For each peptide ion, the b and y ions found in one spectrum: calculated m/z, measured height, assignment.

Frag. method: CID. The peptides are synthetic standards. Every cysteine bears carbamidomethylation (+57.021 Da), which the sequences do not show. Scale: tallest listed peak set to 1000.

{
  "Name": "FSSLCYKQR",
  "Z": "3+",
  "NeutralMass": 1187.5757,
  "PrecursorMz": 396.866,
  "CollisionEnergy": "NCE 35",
  "peakList": [[152.09, 1, "y2 2+"], [175.12, 87, "y1"], [216.14, 10, "y3 2+"], [235.11, 229, "b2"], [303.18, 38, "y2"], [322.14, 27, "b3"], [377.69, 98, "y5 2+"], [431.27, 20, "y3"], [434.23, 85, "y6 2+"], [435.22, 19, "b4"], [477.74, 1000, "y7 2+"], [507.74, 53, "b8 2+"], [521.26, 599, "y8 2+"], [594.34, 15, "y4"], [595.25, 15, "b5"], [754.37, 4, "y5"], [758.32, 1, "b6"], [867.45, 3, "y6"], [886.41, 1, "b7"]]
}

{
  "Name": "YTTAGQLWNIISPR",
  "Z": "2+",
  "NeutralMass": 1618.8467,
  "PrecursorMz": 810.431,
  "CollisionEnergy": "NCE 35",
  "peakList": [[265.12, 13, "b2"], [272.17, 262, "y2"], [359.20, 1000, "y3"], [366.17, 6, "b3"], [437.20, 15, "b4"], [472.29, 296, "y4"], [494.22, 16, "b5"], [563.82, 16, "y9 2+"], [585.37, 186, "y5"], [592.33, 9, "y10 2+"], [622.28, 88, "b6"], [627.85, 17, "y11 2+"], [678.38, 133, "y12 2+"], [699.41, 482, "y6"], [728.90, 36, "y13 2+"], [735.37, 152, "b7"], [885.49, 623, "y7"], [921.45, 109, "b8"], [998.58, 358, "y8"], [1035.49, 60, "b9"], [1126.64, 114, "y9"], [1148.57, 175, "b10"], [1183.66, 255, "y10"], [1254.70, 67, "y11"], [1261.66, 747, "b11"], [1348.69, 243, "b12"], [1355.74, 39, "y12"], [1445.74, 10, "b13"], [1456.79, 1, "y13"]]
}

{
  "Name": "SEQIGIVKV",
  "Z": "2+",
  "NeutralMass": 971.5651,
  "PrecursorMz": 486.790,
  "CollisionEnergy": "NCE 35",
  "peakList": [[217.08, 264, "b2"], [246.18, 457, "y2"], [258.18, 7, "y5 2+"], [314.72, 2, "y6 2+"], [345.14, 552, "b3"], [345.25, 552, "y3"], [378.75, 154, "y7 2+"], [428.25, 403, "b8 2+"], [443.27, 40, "y8 2+"], [458.22, 546, "b4"], [458.33, 546, "y4"], [515.25, 646, "b5"], [515.36, 646, "y5"], [628.33, 818, "b6"], [628.44, 818, "y6"], [727.40, 1000, "b7"], [756.50, 524, "y7"], [855.49, 235, "b8"], [885.54, 1, "y8"]]
}

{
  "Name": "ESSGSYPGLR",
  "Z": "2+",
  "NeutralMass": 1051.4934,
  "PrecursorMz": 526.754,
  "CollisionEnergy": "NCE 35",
  "peakList": [[175.12, 35, "y1"], [217.08, 23, "b2"], [288.20, 11, "y2"], [303.17, 1, "y5 2+"], [304.11, 7, "b3"], [345.22, 58, "y3"], [361.14, 9, "b4"], [375.20, 8, "y7 2+"], [418.72, 76, "y8 2+"], [442.28, 1000, "y4"], [448.17, 21, "b5"], [462.23, 19, "y9 2+"], [605.34, 342, "y5"], [611.23, 38, "b6"], [692.37, 84, "y6"], [708.28, 4, "b7"], [749.39, 59, "y7"], [765.30, 2, "b8"], [836.43, 86, "y8"], [878.39, 9, "b9"], [923.46, 4, "y9"]]
}

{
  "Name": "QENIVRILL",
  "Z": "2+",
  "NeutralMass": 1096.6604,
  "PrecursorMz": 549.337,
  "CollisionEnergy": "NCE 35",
  "peakList": [[245.19, 99, "y2"], [258.11, 62, "b2"], [307.22, 3, "y5 2+"], [358.27, 28, "y3"], [370.71, 45, "b6 2+"], [372.15, 28, "b3"], [420.79, 10, "y7 2+"], [427.25, 397, "b7 2+"], [483.79, 1000, "b8 2+"], [485.24, 94, "b4"], [485.31, 94, "y8 2+"], [514.37, 369, "y4"], [584.30, 51, "b5"], [613.44, 564, "y5"], [726.52, 62, "y6"], [740.40, 66, "b6"], [840.57, 175, "y7"], [853.49, 163, "b7"], [966.57, 40, "b8"], [969.61, 7, "y8"]]
}

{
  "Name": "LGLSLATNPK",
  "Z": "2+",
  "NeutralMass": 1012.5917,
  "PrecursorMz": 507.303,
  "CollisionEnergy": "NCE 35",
  "peakList": [[147.11, 5, "y1"], [171.11, 43, "b2"], [244.17, 133, "y2"], [284.20, 141, "b3"], [322.19, 11, "y6 2+"], [358.21, 239, "y3"], [365.71, 6, "y7 2+"], [371.23, 182, "b4"], [422.25, 308, "y8 2+"], [450.76, 30, "y9 2+"], [459.26, 437, "y4"], [484.31, 357, "b5"], [530.29, 1000, "y5"], [555.35, 133, "b6"], [643.38, 454, "y6"], [656.40, 83, "b7"], [730.41, 806, "y7"], [770.44, 66, "b8"], [843.49, 137, "y8"], [867.49, 12, "b9"], [900.51, 148, "y9"]]
}

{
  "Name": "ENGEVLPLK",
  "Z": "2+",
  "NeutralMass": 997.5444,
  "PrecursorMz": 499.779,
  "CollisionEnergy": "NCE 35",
  "peakList": [[147.11, 17, "y1"], [244.09, 25, "b2"], [260.20, 16, "y2"], [285.20, 1, "y5 2+"], [301.11, 5, "b3"], [357.25, 1000, "y3"], [378.24, 22, "y7 2+"], [430.16, 16, "b4"], [435.26, 6, "y8 2+"], [470.33, 616, "y4"], [529.23, 21, "b5"], [569.40, 348, "y5"], [642.31, 46, "b6"], [698.44, 33, "y6"], [739.36, 2, "b7"], [755.47, 131, "y7"], [852.45, 11, "b8"], [869.51, 3, "y8"]]
}

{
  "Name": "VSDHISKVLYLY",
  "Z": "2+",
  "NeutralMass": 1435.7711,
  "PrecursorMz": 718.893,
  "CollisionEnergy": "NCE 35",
  "peakList": [[295.17, 106, "y2"], [302.13, 2, "b3"], [320.16, 2, "b6 2+"], [384.21, 1, "b7 2+"], [433.74, 9, "b8 2+"], [439.19, 52, "b4"], [443.26, 2, "y7 2+"], [458.23, 33, "y3"], [490.28, 55, "b9 2+"], [499.80, 12, "y8 2+"], [552.28, 163, "b5"], [568.33, 91, "y9 2+"], [571.81, 347, "b10 2+"], [625.84, 37, "y10 2+"], [628.36, 1000, "b11 2+"], [639.31, 65, "b6"], [669.36, 22, "y11 2+"], [670.38, 12, "y5"], [767.40, 45, "b7"], [798.48, 23, "y6"], [866.47, 75, "b8"], [885.51, 143, "y7"], [979.56, 211, "b9"], [998.59, 52, "y8"], [1135.65, 6, "y9"], [1142.62, 187, "b10"], [1250.68, 3, "y10"], [1255.70, 17, "b11"], [1337.71, 1, "y11"]]
}

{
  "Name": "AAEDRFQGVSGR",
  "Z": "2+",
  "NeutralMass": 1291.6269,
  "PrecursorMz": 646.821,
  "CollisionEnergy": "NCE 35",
  "peakList": [[232.14, 12, "y2"], [272.12, 12, "b3"], [302.16, 43, "y6 2+"], [319.17, 71, "y3"], [345.66, 1, "b6 2+"], [387.15, 15, "b4"], [409.69, 2, "b7 2+"], [418.24, 27, "y4"], [438.20, 5, "b8 2+"], [453.75, 1000, "y8 2+"], [475.26, 161, "y5"], [511.26, 780, "y9 2+"], [531.25, 8, "b10 2+"], [543.25, 73, "b5"], [559.76, 2, "b11 2+"], [575.78, 27, "y10 2+"], [603.32, 104, "y6"], [611.30, 30, "y11 2+"], [690.32, 29, "b6"], [750.39, 237, "y7"], [818.38, 86, "b7"], [875.40, 45, "b8"], [906.49, 2, "y8"], [974.47, 144, "b9"], [1021.52, 1, "y9"], [1061.50, 38, "b10"], [1118.52, 67, "b11"], [1150.56, 1, "y10"]]
}

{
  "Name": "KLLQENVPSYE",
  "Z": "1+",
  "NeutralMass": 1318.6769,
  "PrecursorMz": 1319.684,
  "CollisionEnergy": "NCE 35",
  "peakList": [[398.16, 1, "y3"], [483.33, 11, "b4"], [495.21, 51, "y4"], [594.28, 25, "y5"], [612.37, 57, "b5"], [708.32, 16, "y6"], [726.41, 40, "b6"], [825.48, 1000, "b7"], [837.36, 4, "y7"], [922.54, 42, "b8"], [965.42, 11, "y8"], [1009.57, 51, "b9"], [1078.51, 9, "y9"], [1172.63, 388, "b10"], [1191.59, 15, "y10"]]
}

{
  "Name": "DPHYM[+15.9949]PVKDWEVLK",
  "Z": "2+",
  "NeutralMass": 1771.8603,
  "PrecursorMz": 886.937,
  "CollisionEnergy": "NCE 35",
  "peakList": [[260.20, 1, "y2"], [350.15, 1, "b3"], [359.27, 3, "y3"], [428.69, 1, "b7 2+"], [459.26, 1, "y7 2+"], [488.31, 2, "y4"], [492.73, 1, "b8 2+"], [513.21, 3, "b4"], [550.25, 1, "b9 2+"], [557.32, 1, "y9 2+"], [630.84, 1, "y10 2+"], [643.29, 3, "b10 2+"], [660.24, 7, "b5"], [674.39, 30, "y5"], [707.81, 7, "b11 2+"], [757.30, 10, "b6"], [757.34, 10, "b12 2+"], [780.90, 222, "y12 2+"], [789.41, 9, "y6"], [813.88, 18, "b13 2+"], [829.42, 1000, "y13 2+"], [856.37, 65, "b7"], [917.51, 4, "y7"], [984.46, 10, "b8"], [1016.58, 1, "y8"], [1099.49, 9, "b9"], [1113.63, 20, "y9"], [1260.67, 9, "y10"], [1285.57, 1, "b10"], [1414.61, 2, "b11"], [1423.73, 10, "y11"], [1513.68, 4, "b12"], [1560.79, 1, "y12"], [1626.76, 1, "b13"], [1657.84, 1, "y13"]]
}

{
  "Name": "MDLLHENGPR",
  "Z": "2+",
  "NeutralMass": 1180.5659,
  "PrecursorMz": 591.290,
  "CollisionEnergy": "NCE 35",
  "peakList": [[175.12, 11, "y1"], [247.07, 130, "b2"], [272.17, 29, "y2"], [305.65, 2, "b5 2+"], [329.19, 91, "y3"], [355.17, 321, "y6 2+"], [360.16, 401, "b3"], [370.18, 8, "b6 2+"], [411.71, 175, "y7 2+"], [427.20, 53, "b7 2+"], [443.24, 219, "y4"], [468.26, 626, "y8 2+"], [473.24, 78, "b4"], [504.23, 18, "b9 2+"], [525.77, 158, "y9 2+"], [572.28, 500, "y5"], [610.30, 164, "b5"], [709.34, 1000, "y6"], [739.34, 139, "b6"], [822.42, 255, "y7"], [853.39, 84, "b7"], [910.41, 39, "b8"], [935.51, 93, "y8"], [1007.46, 22, "b9"], [1050.53, 36, "y9"]]
}